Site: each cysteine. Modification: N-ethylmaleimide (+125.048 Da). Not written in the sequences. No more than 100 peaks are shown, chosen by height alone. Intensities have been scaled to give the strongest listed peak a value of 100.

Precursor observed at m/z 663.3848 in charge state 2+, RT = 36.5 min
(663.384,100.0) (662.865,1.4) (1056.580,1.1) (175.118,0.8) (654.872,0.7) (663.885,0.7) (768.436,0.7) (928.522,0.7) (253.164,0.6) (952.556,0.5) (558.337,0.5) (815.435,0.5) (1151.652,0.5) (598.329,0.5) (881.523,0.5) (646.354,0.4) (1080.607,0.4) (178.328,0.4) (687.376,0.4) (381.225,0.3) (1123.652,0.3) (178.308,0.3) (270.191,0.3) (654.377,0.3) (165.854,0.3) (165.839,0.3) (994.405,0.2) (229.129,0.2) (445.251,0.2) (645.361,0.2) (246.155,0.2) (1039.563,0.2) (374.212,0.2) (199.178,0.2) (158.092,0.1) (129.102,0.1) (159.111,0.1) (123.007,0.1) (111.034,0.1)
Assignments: 175.12 [y(1)+ +R] | 246.16 [y(2)+ +A] | 374.21 [y(3)+ +Q] | 445.25 [y(4)+ +A] | 558.34 [y(5)+ +L] | 687.38 [y(6)+ +E] | 815.44 [y(7)+ +Q] | 928.52 [y(8)+ +I] | 1056.58 [y(9)+ +Q] | 270.19 [b(2)+ +IR] | 768.44 [b(6)+] | 881.52 [b(7)+ +L] | 952.56 [b(8)+ +A] | 1080.61 [b(9)+ +Q] | 1151.65 [b(10)+ +A] | 158.09 [y(1)-NH3+] | 229.13 [y(2)-NH3+] | 1039.56 [y(9)-NH3+] | 598.33 [y(10)-NH3++] | 253.16 [b(2)-NH3+] | 381.23 [b(3)-NH3+] | 1123.65 [a(10)+] | 654.38 [p-H2O++] | 654.87 [p-NH3++] | 663.38 [p++] | 663.89 [p++ iso1]
Putative IDs:
1. IRQIQELAQAR - 99%
PTMs: none
Molecular formula: C56H100N20O17
Error: -1.9 ppm
Precursor neutral mass: 1324.755 Da
Residues the ladder does not order: I1-R2

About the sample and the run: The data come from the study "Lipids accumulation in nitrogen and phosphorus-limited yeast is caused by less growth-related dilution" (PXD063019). Species listed for the study: Yarrowia lipolytica and Rhodotorula toruloides. Conditions of this sample: strain: IFO0880; material: cells; method: label-free data-dependent acquisition, Orbitrap Fusion Lumos. Digestion: trypsin. Fragmentation by HCD.